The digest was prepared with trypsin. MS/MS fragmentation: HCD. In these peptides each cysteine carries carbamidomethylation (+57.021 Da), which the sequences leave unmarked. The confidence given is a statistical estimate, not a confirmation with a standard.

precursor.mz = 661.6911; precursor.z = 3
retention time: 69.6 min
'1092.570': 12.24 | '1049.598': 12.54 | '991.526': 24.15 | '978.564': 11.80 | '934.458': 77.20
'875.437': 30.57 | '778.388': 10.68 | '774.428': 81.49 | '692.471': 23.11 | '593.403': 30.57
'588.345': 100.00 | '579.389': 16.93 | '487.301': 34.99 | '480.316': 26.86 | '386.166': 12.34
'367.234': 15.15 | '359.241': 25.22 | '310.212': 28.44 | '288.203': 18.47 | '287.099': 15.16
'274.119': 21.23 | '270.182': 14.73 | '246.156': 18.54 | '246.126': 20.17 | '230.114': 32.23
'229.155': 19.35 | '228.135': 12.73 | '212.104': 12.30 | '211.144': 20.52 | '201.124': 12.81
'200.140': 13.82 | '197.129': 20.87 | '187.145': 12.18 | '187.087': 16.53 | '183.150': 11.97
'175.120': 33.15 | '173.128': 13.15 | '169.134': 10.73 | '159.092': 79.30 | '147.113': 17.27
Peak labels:
* 175.120 = y1 +R
* 246.156 = y2 +A
* 359.241 = y3 +I
* 487.301 = y4 +Q
* 588.345 = y5 +T
* 774.428 = y6 +W
* 934.458 = y7 +C
* 211.144 = b2 +LP
* 310.212 = b3 +V
* 480.316 = b5 +IG
* 593.403 = b6 +I
* 692.471 = b7 +V
* 978.564 = b10 +GND
* 1049.598 = b11 +A
* 183.150 = a2
* 169.134 = int. PV-CO
* 197.129 = int. PV
* 212.104 = int. TQ-H2O
* 230.114 = int. TQ
* 270.182 = int. VIG
* 287.099 = int. GND
* 367.234 = int. PVIG
* 386.166 = int. VGND
* 579.389 = int. PVIGIV
* 159.092 = immonium W
Peptide matches:
- LPVIGIVGNDACWTQIAR | confident
PTMs: only the fixed ones
Neutral mass: 1982.051 Da
Residues whose order the peaks leave open: L1-P2, I4-G5, G8-D10